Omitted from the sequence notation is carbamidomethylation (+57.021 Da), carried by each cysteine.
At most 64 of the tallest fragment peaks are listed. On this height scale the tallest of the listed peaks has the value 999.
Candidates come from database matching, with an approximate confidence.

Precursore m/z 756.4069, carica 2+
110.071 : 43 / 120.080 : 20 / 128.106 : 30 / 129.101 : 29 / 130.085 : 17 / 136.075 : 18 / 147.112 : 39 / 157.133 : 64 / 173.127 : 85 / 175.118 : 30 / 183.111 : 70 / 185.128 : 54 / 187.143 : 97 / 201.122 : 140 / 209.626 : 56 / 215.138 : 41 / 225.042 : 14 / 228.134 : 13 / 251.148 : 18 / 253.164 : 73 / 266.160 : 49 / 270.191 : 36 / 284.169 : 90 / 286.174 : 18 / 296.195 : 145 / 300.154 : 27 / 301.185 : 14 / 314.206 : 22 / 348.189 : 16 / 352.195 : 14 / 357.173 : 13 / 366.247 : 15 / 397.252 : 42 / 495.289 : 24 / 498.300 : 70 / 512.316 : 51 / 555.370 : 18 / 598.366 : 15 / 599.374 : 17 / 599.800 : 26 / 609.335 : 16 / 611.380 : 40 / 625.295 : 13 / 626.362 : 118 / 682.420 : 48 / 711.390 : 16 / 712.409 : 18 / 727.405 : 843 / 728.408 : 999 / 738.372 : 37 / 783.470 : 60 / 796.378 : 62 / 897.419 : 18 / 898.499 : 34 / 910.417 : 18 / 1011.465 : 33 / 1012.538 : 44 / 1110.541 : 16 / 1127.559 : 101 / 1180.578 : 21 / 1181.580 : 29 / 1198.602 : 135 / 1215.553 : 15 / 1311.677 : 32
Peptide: VTIADNDTALTLHK
Confidence in the match: high
Other candidates: none close
Monoisotopic mass: 1510.7991 Da
Mass error: +0.1 ppm
Backbone bonds with an ion: 12 of 13
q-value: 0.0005
Observed mass: 1510.799 Da
Residues whose order the peaks leave open: V1-T2
Assignments:
110.071 : 43 immonium H / 120.080 : 20 unknown / 128.106 : 30 unknown / 129.101 : 29 y1-H2O+ / 130.085 : 17 y1-NH3+ / 136.075 : 18 unknown / 147.112 : 39 y1+ / 157.133 : 64 unknown / 173.127 : 85 a2+ / 175.118 : 30 unknown / 183.111 : 70 b2-H2O+ / 185.128 : 54 unknown / 187.143 : 97 unknown / 201.122 : 140 b2+ / 209.626 : 56 unknown / 215.138 : 41 unknown / 225.042 : 14 unknown / 228.134 : 13 unknown / 251.148 : 18 unknown / 253.164 : 73 unknown / 266.160 : 49 y2-H2O+ / 270.191 : 36 unknown / 284.169 : 90 y2+ / 286.174 : 18 TIA internal / 296.195 : 145 b3-H2O+ / 300.154 : 27 IAD internal / 301.185 : 14 unknown / 314.206 : 22 b3+ / 348.189 : 16 unknown / 352.195 : 14 TLH internal / 357.173 : 13 unknown / 366.247 : 15 unknown / 397.252 : 42 y3+ / 495.289 : 24 unknown / 498.300 : 70 y4+ / 512.316 : 51 unknown / 555.370 : 18 unknown / 598.366 : 15 unknown / 599.374 : 17 unknown / 599.800 : 26 y11++ / 609.335 : 16 unknown / 611.380 : 40 y5+ / 625.295 : 13 unknown / 626.362 : 118 unknown / 682.420 : 48 y6+ / 711.390 : 16 unknown / 712.409 : 18 unknown / 727.405 : 843 unknown / 728.408 : 999 unknown / 738.372 : 37 unknown / 783.470 : 60 y7+ / 796.378 : 62 unknown / 897.419 : 18 unknown / 898.499 : 34 y8+ / 910.417 : 18 unknown / 1011.465 : 33 unknown / 1012.538 : 44 y9+ / 1110.541 : 16 y10-NH3+ / 1127.559 : 101 y10+ / 1180.578 : 21 y11-H2O+ / 1181.580 : 29 y11-NH3+ / 1198.602 : 135 y11+ / 1215.553 : 15 unknown / 1311.677 : 32 y12+
Probable co-eluting peptide: ALNGFTNPSTNSYK [z=2] - b2+ 185.128, y7+ 796.378, y8+ 910.417, y9+ 1011.465, y11+ 1215.553

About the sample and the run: Proteolysis: trypsin. Instrument = Q Exactive HF-X.